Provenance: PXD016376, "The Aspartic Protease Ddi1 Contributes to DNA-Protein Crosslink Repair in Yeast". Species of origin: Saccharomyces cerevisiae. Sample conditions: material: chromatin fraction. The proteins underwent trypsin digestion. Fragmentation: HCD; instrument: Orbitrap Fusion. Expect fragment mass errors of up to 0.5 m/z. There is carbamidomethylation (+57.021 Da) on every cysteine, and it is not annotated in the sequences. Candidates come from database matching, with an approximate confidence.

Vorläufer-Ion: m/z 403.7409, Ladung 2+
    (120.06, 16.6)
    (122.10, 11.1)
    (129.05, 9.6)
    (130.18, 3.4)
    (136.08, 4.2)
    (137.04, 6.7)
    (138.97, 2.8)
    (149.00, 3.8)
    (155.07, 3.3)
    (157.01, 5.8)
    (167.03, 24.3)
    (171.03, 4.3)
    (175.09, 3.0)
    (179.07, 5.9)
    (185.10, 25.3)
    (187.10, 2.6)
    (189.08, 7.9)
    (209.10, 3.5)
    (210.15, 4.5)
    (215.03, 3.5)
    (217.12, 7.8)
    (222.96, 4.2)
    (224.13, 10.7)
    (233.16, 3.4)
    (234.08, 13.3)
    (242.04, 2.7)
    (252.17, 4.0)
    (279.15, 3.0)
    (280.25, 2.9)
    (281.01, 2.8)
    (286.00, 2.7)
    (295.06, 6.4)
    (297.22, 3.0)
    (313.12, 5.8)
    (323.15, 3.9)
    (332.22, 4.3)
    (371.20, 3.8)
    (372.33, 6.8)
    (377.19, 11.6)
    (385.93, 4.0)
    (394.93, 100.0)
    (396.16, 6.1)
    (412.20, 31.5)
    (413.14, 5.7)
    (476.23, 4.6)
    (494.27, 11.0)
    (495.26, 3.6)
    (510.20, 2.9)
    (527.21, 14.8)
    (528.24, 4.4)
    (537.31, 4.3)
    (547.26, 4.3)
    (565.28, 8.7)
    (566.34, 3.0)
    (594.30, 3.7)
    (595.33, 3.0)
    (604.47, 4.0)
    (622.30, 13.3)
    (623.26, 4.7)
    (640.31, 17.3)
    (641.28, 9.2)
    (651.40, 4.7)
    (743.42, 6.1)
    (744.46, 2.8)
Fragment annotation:
- 394.93: parent-18^2
- 412.20: y4
- 185.10: y1
- 167.03: y1-18
- 640.31: y6
- 527.21: y5
- 622.30: b6
- 377.19: b3-18
- 494.27: b4
- 224.13: y2-18
- 641.28: y6 M+1
- 565.28: b5
- 313.12: y3
- 413.14: y4 M+1
- 476.23: b4-18
- 528.24: y5 M+1
- 547.26: b5-18
- 537.31: a5
- 252.17: a2
- 495.26: b4 M+1
- 566.34: b5 M+1
- 510.20: y5-17
- 138.97: a1
- 242.04: y2
Peptide candidates:
  R(+10)LDVAGR(+10) (99%)
PTMs: a heavy SILAC label on R1 and a heavy SILAC label on R7 | Theoretical neutral mass: 805.4673 Da | Error: -0.1 ppm | Share of listed intensity explained: 61% | Bonds covered: 6 of 6 | Observed mass: 805.467 Da | Stretches of unproven order: none